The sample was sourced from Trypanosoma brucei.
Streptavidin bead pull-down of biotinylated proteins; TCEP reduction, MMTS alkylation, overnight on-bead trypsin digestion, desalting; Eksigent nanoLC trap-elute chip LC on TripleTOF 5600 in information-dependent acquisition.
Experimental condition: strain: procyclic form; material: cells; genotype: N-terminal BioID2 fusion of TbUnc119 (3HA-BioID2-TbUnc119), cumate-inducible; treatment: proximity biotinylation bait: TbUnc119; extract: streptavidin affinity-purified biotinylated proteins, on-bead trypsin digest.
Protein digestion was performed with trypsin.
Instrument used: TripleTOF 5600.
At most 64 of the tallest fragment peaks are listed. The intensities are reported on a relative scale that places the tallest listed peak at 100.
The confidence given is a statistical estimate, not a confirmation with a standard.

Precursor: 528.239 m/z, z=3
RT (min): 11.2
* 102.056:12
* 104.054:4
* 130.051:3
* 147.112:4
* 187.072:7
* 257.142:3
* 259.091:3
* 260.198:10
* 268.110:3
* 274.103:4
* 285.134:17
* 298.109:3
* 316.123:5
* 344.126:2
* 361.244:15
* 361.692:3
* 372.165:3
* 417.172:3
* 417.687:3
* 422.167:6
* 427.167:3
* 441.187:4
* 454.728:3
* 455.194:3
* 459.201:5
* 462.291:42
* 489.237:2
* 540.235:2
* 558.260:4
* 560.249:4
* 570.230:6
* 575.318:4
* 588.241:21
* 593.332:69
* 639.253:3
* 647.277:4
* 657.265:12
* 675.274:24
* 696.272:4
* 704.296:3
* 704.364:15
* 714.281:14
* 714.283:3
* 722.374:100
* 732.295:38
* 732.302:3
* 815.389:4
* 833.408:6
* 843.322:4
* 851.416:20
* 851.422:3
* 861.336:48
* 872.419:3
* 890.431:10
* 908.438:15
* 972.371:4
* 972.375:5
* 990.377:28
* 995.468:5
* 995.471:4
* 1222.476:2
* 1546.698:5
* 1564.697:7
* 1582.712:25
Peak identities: imm E (102.056) | imm M (104.054) | y1 (147.112) | int GE (187.072) | a2 (257.142) | int EE (259.091) | y2 (260.198) | int ESG (274.103) | b2 (285.134) | y3 (361.244) | y6++ (361.692) | b3 (372.165) | b8-H2O++ (422.167) | b4-H2O (441.187) | y8++ (454.728) | b4 (459.201) | y4 (462.291) | y9-H2O++ (489.237) | a5 (560.249) | b5-H2O (570.230) | y5-H2O (575.318) | b5 (588.241) | y5 (593.332) | a6 (647.277) | b6-H2O (657.265) | b6 (675.274) | a7 (704.296) | y6-H2O (704.364) | b7-H2O (714.283) | y6 (722.374) | b7 (732.295) | y7-H2O (833.408) | b8-H2O (843.322) | y7 (851.416) | b8 (861.336) | y8-H2O (890.431) | y8 (908.438) | b9-H2O (972.371) | b9 (990.377) | y9 (995.471) | b11 (1222.476) | precursor (1582.712)
Best hit: FHSSESGEEMTTLK
Confidence in the match: 0.98
Modified residues: none
Formula: C66H103N17O26S
Bond coverage: 12 of 13
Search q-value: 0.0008
Source protein: Heat shock protein 83 (HSP83, P12861)
Residues: 440-453
Neutral mass: 1581.695 Da